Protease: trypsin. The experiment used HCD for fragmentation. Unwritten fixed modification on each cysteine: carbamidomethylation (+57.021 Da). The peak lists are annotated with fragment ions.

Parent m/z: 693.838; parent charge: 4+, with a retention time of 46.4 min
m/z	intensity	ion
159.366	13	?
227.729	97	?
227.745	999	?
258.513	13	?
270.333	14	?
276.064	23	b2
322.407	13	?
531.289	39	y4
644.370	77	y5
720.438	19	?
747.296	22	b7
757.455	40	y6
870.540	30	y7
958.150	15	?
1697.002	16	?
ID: DCVGSEVENACANPAAGTVILLENLR, 60%